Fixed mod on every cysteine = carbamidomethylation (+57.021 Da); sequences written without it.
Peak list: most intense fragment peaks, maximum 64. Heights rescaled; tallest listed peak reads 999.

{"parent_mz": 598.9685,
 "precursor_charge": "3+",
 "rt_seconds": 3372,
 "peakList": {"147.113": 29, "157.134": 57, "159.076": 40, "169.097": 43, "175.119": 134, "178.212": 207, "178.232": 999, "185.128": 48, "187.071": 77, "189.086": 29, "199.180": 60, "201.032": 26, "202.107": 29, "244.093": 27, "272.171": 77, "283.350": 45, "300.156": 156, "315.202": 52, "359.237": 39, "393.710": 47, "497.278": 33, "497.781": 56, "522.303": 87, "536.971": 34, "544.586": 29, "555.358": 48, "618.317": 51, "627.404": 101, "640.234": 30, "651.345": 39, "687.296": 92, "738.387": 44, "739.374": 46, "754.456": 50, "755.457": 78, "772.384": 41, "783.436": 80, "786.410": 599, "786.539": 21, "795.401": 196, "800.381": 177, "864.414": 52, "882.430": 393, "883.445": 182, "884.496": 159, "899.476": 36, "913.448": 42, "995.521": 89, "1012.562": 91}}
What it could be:
- KEENEGLISGSEYIAR [0.99]
Modifications: none
Calculated monoisotopic mass: 1793.8796 Da
Mass error: +2.3 ppm
Matched intensity: 30%
Cleavages seen: 9 of 15
Residues the ladder does not order: K1-G6, I14-A15
Ions assigned: 175.119 -> y1, 300.156 -> int. EGL, 359.237 -> y3, 522.303 -> y4, 651.345 -> y5, 687.296 -> b6, 738.387 -> y6, 772.384 -> a7, 795.401 -> y7, 800.381 -> b7, 864.414 -> y8-H2O, 882.430 -> y8, 913.448 -> b8, 995.521 -> y9

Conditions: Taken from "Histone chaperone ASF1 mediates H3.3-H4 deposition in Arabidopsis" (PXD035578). Origin (species): Arabidopsis thaliana. Experimental condition: strain: Col-0; method: IP-MS, 140 min gradient, Orbitrap. The enzyme used for digestion was trypsin. Fragmentation was done with HCD.